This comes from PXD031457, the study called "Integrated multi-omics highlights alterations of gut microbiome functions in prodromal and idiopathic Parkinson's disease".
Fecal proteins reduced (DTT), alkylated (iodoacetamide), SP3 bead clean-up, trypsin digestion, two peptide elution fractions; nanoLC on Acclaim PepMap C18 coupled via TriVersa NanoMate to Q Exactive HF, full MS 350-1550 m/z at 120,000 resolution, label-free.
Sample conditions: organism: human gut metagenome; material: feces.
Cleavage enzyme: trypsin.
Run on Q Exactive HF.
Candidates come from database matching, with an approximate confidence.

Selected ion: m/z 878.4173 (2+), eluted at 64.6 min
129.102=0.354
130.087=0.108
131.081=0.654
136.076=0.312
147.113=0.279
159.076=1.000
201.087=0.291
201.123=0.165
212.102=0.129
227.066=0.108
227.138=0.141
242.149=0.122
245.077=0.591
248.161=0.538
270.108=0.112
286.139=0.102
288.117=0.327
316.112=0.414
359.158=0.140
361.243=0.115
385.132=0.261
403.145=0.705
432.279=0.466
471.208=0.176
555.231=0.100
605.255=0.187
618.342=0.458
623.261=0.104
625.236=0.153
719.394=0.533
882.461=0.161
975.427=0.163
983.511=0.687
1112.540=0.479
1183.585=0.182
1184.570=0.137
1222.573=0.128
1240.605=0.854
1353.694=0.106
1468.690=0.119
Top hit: SAEDLGAETYTGEAITK 99%
Chemical formula: C74H118N18O31
Theoretical neutral mass: 1754.8210 Da
Error: -0.6 ppm
Share of listed intensity explained: 90%
Backbone bonds with an ion: 14 of 16
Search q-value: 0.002
Fragment assignments:
- 129.102: y1-H2O
- 130.087: y1-NH3
- 131.081: a2
- 136.076: Y immonium
- 147.113: y1
- 159.076: b2
- 201.087: internal-AE
- 227.066: internal-ED-H2O
- 242.149: internal-LGA
- 245.077: internal-ED
- 248.161: y2
- 270.108: b3-H2O
- 286.139: internal-DLG
- 288.117: b3
- 316.112: internal-AED
- 359.158: internal-GAET
- 361.243: y3
- 385.132: b4-H2O
- 403.145: b4
- 432.279: y4
- 555.231: b6-H2O
- 618.342: y6
- 719.394: y7
- 882.461: y8
- 983.511: y9
- 1112.540: y10
- 1183.585: y11
- 1184.570: y11 iso1
- 1222.573: y12-H2O
- 1240.605: y12
- 1353.694: y13
- 1468.690: y14